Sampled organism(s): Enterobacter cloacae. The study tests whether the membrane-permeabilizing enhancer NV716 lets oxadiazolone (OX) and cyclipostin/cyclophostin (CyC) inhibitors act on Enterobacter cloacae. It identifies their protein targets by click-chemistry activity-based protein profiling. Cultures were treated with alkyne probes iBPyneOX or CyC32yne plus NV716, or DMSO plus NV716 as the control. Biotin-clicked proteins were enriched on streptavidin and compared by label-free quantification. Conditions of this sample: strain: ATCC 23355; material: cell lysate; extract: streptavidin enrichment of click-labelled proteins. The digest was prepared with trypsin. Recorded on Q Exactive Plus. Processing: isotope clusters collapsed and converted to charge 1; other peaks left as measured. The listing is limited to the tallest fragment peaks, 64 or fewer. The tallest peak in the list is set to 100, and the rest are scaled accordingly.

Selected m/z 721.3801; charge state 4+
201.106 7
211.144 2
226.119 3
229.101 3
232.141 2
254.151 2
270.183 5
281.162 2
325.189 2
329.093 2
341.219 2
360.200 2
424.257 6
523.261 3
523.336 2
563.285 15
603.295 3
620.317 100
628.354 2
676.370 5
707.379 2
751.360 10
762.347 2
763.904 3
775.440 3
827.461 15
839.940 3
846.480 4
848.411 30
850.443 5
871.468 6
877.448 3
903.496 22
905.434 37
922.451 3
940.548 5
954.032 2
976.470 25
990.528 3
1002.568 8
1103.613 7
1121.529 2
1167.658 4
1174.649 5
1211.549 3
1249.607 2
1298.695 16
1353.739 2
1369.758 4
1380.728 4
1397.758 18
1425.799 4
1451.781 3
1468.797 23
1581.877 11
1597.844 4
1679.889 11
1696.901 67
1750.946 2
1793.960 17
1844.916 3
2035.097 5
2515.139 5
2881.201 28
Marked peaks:
827.461  b7
871.468  y9
922.451  y18++
940.548  b8
Proposed sequence: RVTELLDLVGLGDKHDSYPANLSGGQK, 60%
Observed mass: 2881.491 Da